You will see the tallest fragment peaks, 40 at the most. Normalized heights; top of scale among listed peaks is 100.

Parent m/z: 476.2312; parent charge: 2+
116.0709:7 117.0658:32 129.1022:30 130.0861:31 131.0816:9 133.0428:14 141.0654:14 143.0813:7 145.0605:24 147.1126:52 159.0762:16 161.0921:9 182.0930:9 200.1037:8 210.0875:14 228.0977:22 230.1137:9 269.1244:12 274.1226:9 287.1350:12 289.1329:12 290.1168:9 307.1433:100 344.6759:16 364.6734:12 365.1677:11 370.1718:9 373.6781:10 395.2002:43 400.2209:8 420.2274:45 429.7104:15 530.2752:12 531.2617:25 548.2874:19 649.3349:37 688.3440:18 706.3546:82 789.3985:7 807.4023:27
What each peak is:
147.1126 → y1
307.1433 → y2
420.2274 → y3
548.2874 → y4
649.3349 → y5
706.3546 → y6
807.4023 → y7
145.0605 → b2
129.1022 → y1-H2O
130.0861 → y1-NH3
289.1329 → y2-H2O
290.1168 → y2-NH3
530.2752 → y4-H2O
531.2617 → y4-NH3
688.3440 → y6-H2O
344.6759 → y6-H2O++
789.3985 → y7-H2O
395.2002 → y7-H2O++
228.0977 → b3-H2O
117.0658 → a2
131.0816 → internal TG-CO
141.0654 → internal TG-H2O
159.0762 → internal TG
230.1137 → internal TQ
269.1244 → internal GTQ-H2O
274.1226 → internal LC(+57.02)
287.1350 → internal GTQ
400.2209 → internal GTQL
133.0428 → C(cam) immonium
Assignment: GSTGTQLC(+57.02)K
Posterior probability: 99%
Elemental formula: C37H66N12O15S; Theoretical neutral mass: 950.4491 Da; Precursor mass error: -1.3 ppm; Protein match: Interleukin-18-binding protein (IL18BP, O95998); Position in protein: 124-132; Protein's organism: Homo sapiens

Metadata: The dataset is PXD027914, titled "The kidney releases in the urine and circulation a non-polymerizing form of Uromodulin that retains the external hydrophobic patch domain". Sample: Homo sapiens. The peptides result from digestion with trypsin. Peptides were fragmented with HCD.